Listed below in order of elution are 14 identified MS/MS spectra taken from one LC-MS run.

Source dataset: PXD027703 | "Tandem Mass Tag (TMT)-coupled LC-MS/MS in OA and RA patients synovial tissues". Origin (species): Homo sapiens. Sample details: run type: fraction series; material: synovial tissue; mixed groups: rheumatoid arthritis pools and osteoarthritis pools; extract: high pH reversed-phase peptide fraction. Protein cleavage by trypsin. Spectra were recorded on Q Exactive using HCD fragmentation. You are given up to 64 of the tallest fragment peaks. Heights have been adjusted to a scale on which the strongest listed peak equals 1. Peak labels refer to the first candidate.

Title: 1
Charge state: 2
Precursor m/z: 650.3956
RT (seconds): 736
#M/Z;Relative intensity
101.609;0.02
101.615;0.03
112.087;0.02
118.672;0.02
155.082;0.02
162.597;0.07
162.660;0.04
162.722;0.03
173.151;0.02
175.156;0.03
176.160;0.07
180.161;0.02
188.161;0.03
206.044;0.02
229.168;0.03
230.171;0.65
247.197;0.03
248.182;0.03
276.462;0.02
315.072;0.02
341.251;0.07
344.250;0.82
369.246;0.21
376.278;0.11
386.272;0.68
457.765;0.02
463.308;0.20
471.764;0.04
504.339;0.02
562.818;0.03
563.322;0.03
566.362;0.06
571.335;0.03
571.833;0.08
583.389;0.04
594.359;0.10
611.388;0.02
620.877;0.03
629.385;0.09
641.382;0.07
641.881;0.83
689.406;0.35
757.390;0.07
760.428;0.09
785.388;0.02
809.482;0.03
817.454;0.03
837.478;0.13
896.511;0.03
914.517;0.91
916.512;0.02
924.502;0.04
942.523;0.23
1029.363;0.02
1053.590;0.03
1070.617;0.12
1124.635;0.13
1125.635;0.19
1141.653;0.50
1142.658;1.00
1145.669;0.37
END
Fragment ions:
914.517	y7
641.881	parent-NH3++
386.272	b1
230.171	whole tag
689.406	y4
463.308	y2
837.478	b6
376.278	y1
594.359	b4-NH3
760.428	y5
641.382	parent-H2O++
583.389	a4
924.502	b7
809.482	a6
896.511	y7-H2O
817.454	y6
457.765	y7++
112.087	immonium R-NH3
611.388	b4
Candidate peptides: {"[TMT6plex]-RPGAPESK[TMT6plex]": "high"}
Order not shown by the fragments: P5-E6

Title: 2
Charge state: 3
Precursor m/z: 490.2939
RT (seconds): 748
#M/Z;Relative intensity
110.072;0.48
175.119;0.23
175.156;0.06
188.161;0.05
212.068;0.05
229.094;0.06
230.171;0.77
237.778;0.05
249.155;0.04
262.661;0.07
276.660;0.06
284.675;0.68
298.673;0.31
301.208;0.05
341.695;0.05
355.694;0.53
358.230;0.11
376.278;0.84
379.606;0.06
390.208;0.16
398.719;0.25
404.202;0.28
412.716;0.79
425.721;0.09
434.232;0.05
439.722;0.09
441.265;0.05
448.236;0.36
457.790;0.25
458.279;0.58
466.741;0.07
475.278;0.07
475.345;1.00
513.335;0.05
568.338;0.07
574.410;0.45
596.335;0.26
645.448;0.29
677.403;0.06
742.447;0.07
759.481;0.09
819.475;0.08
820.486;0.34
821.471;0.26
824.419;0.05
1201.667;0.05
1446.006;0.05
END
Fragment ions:
475.345	y2
376.278	y1
412.716	b5++
230.171	whole tag
355.694	b4++
110.072	immonium H
574.410	y3
448.236	b6++
298.673	b3++
645.448	y4
404.202	b5-NH3++
596.335	b3
358.230	b1
439.722	b6-NH3++
759.481	y5
568.338	a3
229.094	internal NN
441.265	b2-H2O
824.419	b5
Candidate peptides: {"[TMT6plex]-QTHNNAVVK[TMT6plex]": "high"}
Order not shown by the fragments: T2-H3

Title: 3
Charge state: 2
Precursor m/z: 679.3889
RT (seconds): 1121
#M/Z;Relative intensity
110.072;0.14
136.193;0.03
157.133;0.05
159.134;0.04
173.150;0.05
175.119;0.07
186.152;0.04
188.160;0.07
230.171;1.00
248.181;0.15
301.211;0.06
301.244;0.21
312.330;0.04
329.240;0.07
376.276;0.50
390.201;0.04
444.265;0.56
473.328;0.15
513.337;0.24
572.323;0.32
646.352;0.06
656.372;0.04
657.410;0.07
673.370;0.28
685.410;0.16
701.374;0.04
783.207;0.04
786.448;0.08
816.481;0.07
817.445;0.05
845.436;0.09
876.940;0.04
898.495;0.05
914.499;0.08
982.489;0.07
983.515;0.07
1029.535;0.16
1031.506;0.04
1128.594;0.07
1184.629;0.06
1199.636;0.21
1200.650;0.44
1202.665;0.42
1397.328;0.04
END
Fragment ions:
230.171	whole tag
444.265	b2
376.276	y1
572.323	b3
673.370	y3
513.337	y2
301.244	a1
685.410	b4
1029.535	y6
110.072	immonium H
845.436	b5
914.499	y5
786.448	y4
657.410	a4
982.489	b6
329.240	b1
817.445	a5
Candidate peptides: {"[TMT6plex]-VDQIC[Carbamidomethyl]HK[TMT6plex]": "high"}
Order not shown by the fragments: none

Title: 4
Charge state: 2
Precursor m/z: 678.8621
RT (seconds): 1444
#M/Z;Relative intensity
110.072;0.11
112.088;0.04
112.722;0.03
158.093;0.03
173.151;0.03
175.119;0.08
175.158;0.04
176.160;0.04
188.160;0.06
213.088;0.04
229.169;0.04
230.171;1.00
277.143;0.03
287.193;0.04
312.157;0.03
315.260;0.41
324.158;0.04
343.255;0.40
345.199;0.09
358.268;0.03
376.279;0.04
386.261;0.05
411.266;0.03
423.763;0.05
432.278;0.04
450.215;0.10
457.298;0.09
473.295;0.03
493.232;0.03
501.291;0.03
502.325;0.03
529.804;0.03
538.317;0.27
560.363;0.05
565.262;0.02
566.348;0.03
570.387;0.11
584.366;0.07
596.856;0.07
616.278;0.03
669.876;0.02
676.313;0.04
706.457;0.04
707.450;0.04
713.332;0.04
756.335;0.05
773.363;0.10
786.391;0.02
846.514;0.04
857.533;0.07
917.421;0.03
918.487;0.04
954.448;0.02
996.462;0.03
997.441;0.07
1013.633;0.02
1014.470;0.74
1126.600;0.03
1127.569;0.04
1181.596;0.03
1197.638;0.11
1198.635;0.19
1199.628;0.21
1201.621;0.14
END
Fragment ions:
230.171	whole tag
1014.470	y10
315.260	a1
343.255	b1
450.215	y4
773.363	y7
175.119	y1
584.366	b4
997.441	y10-NH3
756.335	y7-NH3
324.158	internal PPE
112.088	immonium R-NH3
676.313	y6
996.462	y10-H2O
917.421	y9
158.093	y1-NH3
566.348	b4-H2O
565.262	internal PGSPPE
Candidate peptides: {"[TMT6plex]-IPGSPPESMGR": "high"}
Order not shown by the fragments: G3-S4, P6-E7, S8-G10

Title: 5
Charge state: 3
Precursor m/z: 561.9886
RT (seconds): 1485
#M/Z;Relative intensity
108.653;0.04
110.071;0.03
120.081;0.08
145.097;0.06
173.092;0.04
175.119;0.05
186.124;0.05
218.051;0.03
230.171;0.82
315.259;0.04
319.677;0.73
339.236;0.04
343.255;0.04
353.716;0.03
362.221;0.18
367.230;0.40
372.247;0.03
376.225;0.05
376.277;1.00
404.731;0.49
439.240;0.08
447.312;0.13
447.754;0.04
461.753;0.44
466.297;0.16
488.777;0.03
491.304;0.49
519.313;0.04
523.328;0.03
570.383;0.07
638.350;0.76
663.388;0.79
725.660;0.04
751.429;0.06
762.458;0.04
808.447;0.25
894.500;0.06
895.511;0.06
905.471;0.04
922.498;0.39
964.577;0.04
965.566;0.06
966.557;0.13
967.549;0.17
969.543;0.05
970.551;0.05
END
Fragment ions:
376.277	y1
230.171	whole tag
663.388	y4
638.350	b4
319.677	b4++
404.731	b6++
491.304	y2
461.753	b7++
367.230	b1
922.498	b7
808.447	b6
466.297	b2
751.429	b5
145.097	internal TA-CO
895.511	a7 13C
894.500	a7
173.092	internal TA
339.236	a1
905.471	b7-NH3
762.458	y5
110.071	immonium H
Candidate peptides: {"[TMT6plex]-HVGDLGNVTADK[TMT6plex]": "high"}
Order not shown by the fragments: G3-D4, T9-A10

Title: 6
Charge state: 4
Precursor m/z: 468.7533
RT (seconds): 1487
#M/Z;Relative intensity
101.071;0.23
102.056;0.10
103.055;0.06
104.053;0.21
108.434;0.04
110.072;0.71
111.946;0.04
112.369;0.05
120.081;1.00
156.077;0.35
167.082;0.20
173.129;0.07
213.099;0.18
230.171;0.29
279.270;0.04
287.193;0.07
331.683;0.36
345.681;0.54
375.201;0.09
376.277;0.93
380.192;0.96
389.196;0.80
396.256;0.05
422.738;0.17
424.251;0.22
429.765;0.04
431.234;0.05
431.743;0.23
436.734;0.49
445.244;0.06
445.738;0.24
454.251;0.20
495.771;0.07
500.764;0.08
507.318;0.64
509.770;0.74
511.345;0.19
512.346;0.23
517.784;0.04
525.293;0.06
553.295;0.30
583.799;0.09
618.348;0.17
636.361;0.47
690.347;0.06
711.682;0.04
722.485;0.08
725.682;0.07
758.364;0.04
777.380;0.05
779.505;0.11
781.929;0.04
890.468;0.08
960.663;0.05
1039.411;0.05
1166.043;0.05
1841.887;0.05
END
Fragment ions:
120.081	immonium F
380.192	b5-H2O++
376.277	y1
389.196	b5++
509.770	b7++
110.072	immonium H
507.318	y2
345.681	b4++
436.734	b6-H2O++
636.361	y3
553.295	b3
230.171	whole tag
445.738	b6++
101.071	immonium Q
424.251	b2
104.053	immonium M
618.348	y3-H2O
102.056	immonium E
890.468	b6
500.764	b7-H2O++
287.193	b1
690.347	b4
777.380	b5
396.256	a2
Candidate peptides: {"[TMT6plex]-GHEHSIQFAEMK[TMT6plex]": "high"}
Order not shown by the fragments: F8-A9

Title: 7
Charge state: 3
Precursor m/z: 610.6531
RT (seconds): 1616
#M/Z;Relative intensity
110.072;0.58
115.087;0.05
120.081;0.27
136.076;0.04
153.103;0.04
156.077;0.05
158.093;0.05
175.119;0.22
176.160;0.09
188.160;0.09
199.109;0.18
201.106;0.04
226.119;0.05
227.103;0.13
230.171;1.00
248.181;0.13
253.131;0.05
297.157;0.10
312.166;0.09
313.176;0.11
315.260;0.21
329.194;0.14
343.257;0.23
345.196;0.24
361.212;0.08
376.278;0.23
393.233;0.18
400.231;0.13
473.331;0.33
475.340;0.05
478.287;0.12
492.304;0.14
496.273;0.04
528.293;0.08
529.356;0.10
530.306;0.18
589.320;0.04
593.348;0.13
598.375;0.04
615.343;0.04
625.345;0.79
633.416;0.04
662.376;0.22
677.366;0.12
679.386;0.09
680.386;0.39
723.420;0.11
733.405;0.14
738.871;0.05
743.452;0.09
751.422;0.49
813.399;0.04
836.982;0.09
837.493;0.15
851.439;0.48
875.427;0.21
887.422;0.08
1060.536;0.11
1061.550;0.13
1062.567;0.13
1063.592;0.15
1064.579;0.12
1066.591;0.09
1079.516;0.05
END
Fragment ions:
230.171	whole tag
625.345	y6
751.422	b5
851.439	y8
680.386	b4
175.119	y1
662.376	b4-H2O
393.233	b1
329.194	y3
492.304	b2
733.405	b5-H2O
400.231	y4
593.348	b3
313.176	y6++
297.157	internal PQA
312.166	y3-NH3
528.293	y5
226.119	internal APG
158.093	y1-NH3
136.076	immonium Y
Candidate peptides: {"[TMT6plex]-YVTSAPMPEPQAPGR": "high"}
Order not shown by the fragments: P6-M7, P8-E9, P13-G14

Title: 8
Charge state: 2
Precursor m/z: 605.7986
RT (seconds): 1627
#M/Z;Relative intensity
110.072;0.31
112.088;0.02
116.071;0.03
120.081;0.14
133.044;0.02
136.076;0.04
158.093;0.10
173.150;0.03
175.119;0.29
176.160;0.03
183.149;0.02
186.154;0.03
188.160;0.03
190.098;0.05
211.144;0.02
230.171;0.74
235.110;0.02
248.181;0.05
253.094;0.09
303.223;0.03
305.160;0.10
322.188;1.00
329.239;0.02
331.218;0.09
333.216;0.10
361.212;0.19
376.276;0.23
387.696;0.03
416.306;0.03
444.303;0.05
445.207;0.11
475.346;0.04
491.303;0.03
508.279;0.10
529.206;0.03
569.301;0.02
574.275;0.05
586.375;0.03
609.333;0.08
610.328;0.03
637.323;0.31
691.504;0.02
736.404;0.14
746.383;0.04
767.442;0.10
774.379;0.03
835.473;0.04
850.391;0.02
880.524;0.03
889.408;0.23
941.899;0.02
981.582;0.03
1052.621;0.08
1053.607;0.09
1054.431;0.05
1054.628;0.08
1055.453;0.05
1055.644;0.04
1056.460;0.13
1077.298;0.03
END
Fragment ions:
322.188	y2
230.171	whole tag
110.072	immonium H
637.323	b3
175.119	y1
889.408	b5
361.212	b1
120.081	immonium F
445.207	b5++
333.216	a1
508.279	b2
305.160	y2-NH3
158.093	y1-NH3
253.094	internal HD
609.333	a3
574.275	y4
746.383	a4
529.206	internal FEHD
774.379	b4
387.696	b4++
850.391	y6
112.088	immonium R-NH3
Candidate peptides: {"[TMT6plex]-MFEHDFR": "high"}
Order not shown by the fragments: none

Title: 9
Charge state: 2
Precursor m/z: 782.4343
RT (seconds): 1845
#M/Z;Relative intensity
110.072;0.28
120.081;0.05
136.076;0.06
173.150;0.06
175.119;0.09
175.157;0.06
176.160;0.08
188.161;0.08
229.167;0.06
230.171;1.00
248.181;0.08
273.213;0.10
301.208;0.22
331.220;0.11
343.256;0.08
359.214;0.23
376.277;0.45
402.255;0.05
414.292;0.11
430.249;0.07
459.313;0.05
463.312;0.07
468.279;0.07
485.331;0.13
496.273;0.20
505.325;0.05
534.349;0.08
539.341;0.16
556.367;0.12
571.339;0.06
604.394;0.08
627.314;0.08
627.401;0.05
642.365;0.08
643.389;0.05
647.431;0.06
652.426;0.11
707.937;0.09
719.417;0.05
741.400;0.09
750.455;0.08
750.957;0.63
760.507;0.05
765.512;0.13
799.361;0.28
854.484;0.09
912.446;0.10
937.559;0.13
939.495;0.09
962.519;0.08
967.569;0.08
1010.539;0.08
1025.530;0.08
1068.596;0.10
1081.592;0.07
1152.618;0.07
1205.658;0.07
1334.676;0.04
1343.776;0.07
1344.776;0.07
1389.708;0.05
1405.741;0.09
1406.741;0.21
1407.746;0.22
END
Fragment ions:
230.171	whole tag
376.277	y1
799.361	b5
110.072	immonium H
359.214	b1
496.273	b2
539.341	y2
765.512	y4
937.559	y6
331.220	a1
652.426	y3
1068.596	y7
912.446	b6
1025.530	b7
627.314	b3
468.279	a2
1205.658	y8
136.076	immonium Y
Candidate peptides: {"[TMT6plex]-EHMGDILYK[TMT6plex]": "high"}
Order not shown by the fragments: G4-D5

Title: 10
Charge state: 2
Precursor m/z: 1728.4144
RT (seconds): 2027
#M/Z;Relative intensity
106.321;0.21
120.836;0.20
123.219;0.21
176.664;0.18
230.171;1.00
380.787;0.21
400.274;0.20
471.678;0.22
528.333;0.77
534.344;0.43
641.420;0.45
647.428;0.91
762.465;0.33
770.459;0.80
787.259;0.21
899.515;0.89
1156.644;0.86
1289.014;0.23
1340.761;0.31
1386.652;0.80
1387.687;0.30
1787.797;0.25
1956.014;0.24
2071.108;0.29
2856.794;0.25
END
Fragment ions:
230.171	whole tag
647.428	y4
899.515	y6
770.459	b5
528.333	b3
641.420	b4
534.344	y3
1340.761	y10
400.274	b2
Candidate peptides: {"[TMT6plex]-VAQLEAQC[Carbamidomethyl]QEPC[Carbamidomethyl]K[TMT6plex]DTVQIHDITGK[TMT6plex]": "fairly high"}
Order not shown by the fragments: V1-A2, A6-D14, T15-I18, H19-D20, T22-K24

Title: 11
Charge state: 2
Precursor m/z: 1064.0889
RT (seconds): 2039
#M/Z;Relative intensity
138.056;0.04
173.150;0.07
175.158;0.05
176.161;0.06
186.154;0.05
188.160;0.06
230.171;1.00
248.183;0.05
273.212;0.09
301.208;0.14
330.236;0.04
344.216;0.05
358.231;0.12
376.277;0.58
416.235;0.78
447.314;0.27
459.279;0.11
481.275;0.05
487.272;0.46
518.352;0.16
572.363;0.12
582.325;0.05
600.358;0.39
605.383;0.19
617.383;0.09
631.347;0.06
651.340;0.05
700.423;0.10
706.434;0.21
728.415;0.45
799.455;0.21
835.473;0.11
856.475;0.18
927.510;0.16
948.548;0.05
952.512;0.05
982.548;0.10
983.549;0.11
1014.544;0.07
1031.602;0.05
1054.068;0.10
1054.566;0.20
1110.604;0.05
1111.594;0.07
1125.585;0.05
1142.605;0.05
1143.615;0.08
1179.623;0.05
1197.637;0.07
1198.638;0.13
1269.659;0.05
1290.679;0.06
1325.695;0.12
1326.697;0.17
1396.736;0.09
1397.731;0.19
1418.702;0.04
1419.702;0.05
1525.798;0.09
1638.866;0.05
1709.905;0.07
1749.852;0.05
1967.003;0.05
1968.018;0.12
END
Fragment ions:
230.171	whole tag
376.277	y1
582.325	b3
481.275	b2
952.512	b6
1179.623	b8
344.216	b1
Candidate peptides: {"[TMT6plex]-NHTLQEQVTQLTEK[TMT6plex]": "fairly high"}
Order not shown by the fragments: L4-E6, Q7-V8, T9-E13
Apparently also in the isolation window: [TMT6plex]-ADALQAGASQFETSAAK[TMT6plex], 2+, precursor 1062.58. Ions: b2 416.235, y2 447.314, b3 487.272, y3 518.352, b4 600.358, y4 605.383, y5 706.434, b5 728.415, b6 799.455, y6 835.473, b7 856.475, b8 927.510, y7 982.548, b9 1014.544, y8 1110.604, b10 1142.605, y9 1197.637, y11 1325.695, y12 1396.736

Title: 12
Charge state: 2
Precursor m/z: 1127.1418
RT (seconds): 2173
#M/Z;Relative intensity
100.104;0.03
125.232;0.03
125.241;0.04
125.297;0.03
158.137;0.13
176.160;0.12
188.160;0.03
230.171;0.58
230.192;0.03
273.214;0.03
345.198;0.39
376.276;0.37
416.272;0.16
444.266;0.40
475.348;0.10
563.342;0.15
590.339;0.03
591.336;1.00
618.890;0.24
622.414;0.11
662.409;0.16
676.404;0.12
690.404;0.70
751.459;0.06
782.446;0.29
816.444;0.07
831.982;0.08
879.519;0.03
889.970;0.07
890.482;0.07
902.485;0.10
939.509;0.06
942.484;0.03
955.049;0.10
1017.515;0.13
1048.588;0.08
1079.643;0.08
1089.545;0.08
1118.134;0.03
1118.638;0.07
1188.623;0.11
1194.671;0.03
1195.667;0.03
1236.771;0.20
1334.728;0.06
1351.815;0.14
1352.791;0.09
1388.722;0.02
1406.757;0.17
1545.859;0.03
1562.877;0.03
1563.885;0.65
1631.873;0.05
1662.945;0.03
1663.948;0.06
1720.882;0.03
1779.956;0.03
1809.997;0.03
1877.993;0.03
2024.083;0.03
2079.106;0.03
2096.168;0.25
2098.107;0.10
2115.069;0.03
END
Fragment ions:
591.336	b3
690.404	b4
1563.885	y9
230.171	whole tag
444.266	b2
345.198	b1
376.276	y1
782.446	y9++
618.890	y6++
1236.771	y6
662.409	a4
416.272	a2
563.342	a3
1351.815	y7
1017.515	b7
676.404	y7++
622.414	y3
955.049	y12++
902.485	b6
475.348	y2
831.982	y10++
889.970	b11++
1118.638	parent-NH3++
816.444	b10++
751.459	y4
939.509	b12++
1663.948	y10 13C
1631.873	b10
1662.945	y10
879.519	y5
1545.859	y9-H2O
1118.134	parent-H2O++
1877.993	b12
Candidate peptides: {"[TMT6plex]-DVFVPDDK[TMT6plex]QEFVK[TMT6plex]": "high"}
Order not shown by the fragments: P5-D6

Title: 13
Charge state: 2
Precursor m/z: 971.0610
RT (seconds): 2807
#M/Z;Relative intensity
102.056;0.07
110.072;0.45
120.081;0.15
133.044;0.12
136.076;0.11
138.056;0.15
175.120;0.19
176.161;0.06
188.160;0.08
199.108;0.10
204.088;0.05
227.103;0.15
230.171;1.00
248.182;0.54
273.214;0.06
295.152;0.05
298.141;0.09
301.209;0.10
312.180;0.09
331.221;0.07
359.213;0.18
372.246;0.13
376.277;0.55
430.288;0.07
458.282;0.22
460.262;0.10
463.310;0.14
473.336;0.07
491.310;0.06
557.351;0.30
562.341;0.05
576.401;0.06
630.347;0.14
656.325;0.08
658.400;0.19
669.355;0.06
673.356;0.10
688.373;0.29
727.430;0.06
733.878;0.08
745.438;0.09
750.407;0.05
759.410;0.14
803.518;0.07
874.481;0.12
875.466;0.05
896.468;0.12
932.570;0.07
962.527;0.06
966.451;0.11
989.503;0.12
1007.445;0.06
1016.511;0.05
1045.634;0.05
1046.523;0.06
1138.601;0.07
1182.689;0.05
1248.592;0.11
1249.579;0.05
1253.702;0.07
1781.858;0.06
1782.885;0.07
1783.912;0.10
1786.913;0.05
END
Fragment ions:
230.171	whole tag
376.277	y1
110.072	immonium H
688.373	b4
759.410	b5
463.310	y2
896.468	b6
460.262	b2
331.221	b1
932.570	y6
102.056	immonium E
803.518	y5
1138.601	b8
576.401	y3
962.527	parent-NH3++
1045.634	y7
1182.689	y8
Candidate peptides: {"[TMT6plex]-TELDAHLENLLSK[TMT6plex]": "high"}
Order not shown by the fragments: L3-D4, N9-L10

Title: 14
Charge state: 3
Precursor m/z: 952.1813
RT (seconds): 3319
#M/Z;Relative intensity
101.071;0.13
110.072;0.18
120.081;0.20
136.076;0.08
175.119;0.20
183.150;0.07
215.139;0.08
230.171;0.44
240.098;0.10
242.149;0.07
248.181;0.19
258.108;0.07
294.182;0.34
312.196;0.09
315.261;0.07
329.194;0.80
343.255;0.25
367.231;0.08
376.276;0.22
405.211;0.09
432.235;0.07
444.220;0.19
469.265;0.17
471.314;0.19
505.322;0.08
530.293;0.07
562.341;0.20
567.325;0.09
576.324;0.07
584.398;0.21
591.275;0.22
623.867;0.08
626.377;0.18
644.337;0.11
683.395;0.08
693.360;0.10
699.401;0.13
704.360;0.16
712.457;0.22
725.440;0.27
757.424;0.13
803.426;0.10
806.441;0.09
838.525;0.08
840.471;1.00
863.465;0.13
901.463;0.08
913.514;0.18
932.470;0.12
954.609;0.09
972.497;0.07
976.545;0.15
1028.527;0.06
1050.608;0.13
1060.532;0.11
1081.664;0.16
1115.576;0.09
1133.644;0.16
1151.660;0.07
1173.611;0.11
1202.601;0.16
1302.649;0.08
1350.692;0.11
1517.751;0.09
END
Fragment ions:
230.171	whole tag
343.255	b1
712.457	b5
591.275	y5
584.398	b4
175.119	y1
471.314	b3
704.360	y6
1081.664	b8
101.071	immonium Q
932.470	y8
1060.532	y9
1173.611	y10
803.426	y7
405.211	y3
1517.751	y13
1302.649	y11
315.261	a1
242.149	internal GAL
Candidate peptides: {"[TMT6plex]-LGALQQLQQQSQELQEVLGETER": "high"}
Order not shown by the fragments: G2-A3, Q6-Q8, S11-Q12, G19-E20, T21-E22